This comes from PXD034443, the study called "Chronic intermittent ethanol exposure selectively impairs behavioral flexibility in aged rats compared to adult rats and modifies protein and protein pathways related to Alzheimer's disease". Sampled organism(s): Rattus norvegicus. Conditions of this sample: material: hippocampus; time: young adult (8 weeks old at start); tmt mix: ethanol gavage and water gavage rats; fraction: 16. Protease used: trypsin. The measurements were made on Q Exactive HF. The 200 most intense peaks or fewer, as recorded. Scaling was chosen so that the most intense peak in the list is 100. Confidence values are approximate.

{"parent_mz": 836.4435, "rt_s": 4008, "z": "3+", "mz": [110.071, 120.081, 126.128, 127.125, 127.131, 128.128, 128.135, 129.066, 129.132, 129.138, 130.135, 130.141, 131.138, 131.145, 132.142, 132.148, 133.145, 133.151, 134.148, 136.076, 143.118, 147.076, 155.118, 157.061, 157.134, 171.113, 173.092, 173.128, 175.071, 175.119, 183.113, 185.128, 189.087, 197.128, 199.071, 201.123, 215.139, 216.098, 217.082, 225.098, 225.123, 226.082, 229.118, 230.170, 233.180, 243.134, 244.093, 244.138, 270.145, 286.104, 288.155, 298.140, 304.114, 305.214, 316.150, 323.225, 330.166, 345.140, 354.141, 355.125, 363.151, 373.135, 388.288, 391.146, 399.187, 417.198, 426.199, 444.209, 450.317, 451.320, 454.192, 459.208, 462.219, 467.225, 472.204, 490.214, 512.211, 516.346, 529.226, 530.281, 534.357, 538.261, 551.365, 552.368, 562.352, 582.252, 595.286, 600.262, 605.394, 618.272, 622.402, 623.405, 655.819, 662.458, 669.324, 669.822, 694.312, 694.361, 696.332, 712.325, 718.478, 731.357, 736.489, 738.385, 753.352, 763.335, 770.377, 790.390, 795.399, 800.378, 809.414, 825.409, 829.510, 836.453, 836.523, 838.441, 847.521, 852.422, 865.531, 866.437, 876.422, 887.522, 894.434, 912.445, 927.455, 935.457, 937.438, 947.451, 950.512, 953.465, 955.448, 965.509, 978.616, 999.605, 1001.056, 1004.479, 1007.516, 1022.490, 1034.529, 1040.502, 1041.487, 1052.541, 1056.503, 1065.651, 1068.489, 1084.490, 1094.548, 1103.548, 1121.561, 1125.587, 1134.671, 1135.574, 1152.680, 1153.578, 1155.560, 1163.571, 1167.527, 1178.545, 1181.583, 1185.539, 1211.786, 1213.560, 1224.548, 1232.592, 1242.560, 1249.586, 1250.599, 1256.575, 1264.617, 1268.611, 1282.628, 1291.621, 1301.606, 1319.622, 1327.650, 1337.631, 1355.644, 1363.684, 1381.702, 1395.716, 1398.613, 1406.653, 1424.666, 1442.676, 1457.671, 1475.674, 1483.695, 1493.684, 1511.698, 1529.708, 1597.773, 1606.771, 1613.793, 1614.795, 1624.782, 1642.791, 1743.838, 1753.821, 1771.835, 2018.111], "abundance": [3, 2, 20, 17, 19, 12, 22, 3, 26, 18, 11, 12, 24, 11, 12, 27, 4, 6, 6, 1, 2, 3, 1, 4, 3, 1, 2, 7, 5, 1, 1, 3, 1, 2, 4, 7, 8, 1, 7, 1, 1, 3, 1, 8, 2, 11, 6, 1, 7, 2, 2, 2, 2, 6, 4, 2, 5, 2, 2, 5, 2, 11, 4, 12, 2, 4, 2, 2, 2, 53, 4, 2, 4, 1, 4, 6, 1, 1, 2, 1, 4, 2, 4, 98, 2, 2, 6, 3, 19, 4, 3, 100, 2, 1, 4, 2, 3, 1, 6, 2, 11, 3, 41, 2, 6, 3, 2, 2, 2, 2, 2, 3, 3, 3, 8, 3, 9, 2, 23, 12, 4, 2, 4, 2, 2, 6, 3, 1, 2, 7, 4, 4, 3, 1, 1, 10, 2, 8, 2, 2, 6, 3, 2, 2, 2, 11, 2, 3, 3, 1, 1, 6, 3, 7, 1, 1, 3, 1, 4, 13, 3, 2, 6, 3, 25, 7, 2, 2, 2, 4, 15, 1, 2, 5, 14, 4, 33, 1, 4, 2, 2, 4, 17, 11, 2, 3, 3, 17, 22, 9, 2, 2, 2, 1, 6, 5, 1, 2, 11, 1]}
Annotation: y1 = 451.320; y2 = 552.368; y3 = 623.405; y4 = 736.489; y5 = 865.531; y6 = 978.616; y7 = 1065.651; y8 = 1152.680; y17 = 2018.111; b2 = 175.071; b4 = 391.146; b5 = 490.214; b7 = 618.272; b8 = 731.357; b10 = 955.448; b11 = 1084.490; b12 = 1185.539; b13 = 1242.560; b14 = 1355.644; b15 = 1442.676; b16 = 1529.708; b17 = 1642.791; b18 = 1771.835; y2-18 = 534.357; y3-18 = 605.394; y4-18 = 718.478; y5-18 = 847.521; y8-18 = 1134.671; b2-18 = 157.061; b3-18 = 244.093; b4-18 = 373.135; b5-18 = 472.204; b6-18 = 529.226; b7-18 = 600.262; b9-18 = 800.378; b10-18 = 937.438; b12-18 = 1167.527; b13-18 = 1224.548; b14-18 = 1337.631; b14-18^2+ = 669.324; b15-18 = 1424.666; b16-18 = 1511.698; b17-18 = 1624.782; b18-18 = 1753.821; a2 = 147.076; a4 = 363.151; a5 = 462.219; a10 = 927.455; a14 = 1327.650; a17 = 1614.795; a18 = 1743.838; internal GA = 129.066; internal GL-28 = 143.118; internal AL-28 = 157.134; internal GL = 171.113; internal AT = 173.092; internal LS-28 = 173.128; internal LS-18 = 183.113; internal AL = 185.128; internal SE-28 = 189.087; internal SE-18 = 199.071; internal LS = 201.123; internal LE-28 = 215.139; internal SE = 217.082; internal SH = 225.098; internal LE-18 = 225.123; internal EV = 229.118; internal LE = 243.134; internal LSS-18 = 270.145; internal SSE-18 = 286.104; internal LSS = 288.155; internal SEV-18 = 298.140; internal SSE = 304.114; internal SEV = 316.150; internal SLE = 330.166; internal SHE = 354.141; internal SSLE = 417.198; internal LSHE = 467.225; imm(H) = 110.071; tag ion = 305.214; reporter ion = 126.128; reporter ion = 127.125; reporter ion = 127.131; reporter ion = 128.128; reporter ion = 128.135; reporter ion = 129.132; reporter ion = 129.138; reporter ion = 130.135; reporter ion = 130.141; reporter ion = 131.138; reporter ion = 131.145; reporter ion = 132.142; reporter ion = 132.148; reporter ion = 133.145; reporter ion = 133.151; reporter ion = 134.148; internal LE isotope = 244.138; b14-18^2+ isotope = 669.822
Peptide candidates:
- SSSEVGALSHETGLSSLEIATK(+304.21) (99%)
PTMs: a TMTpro tag on K22
Monoisotopic mass: 2506.3087 Da
Error: -0.0 ppm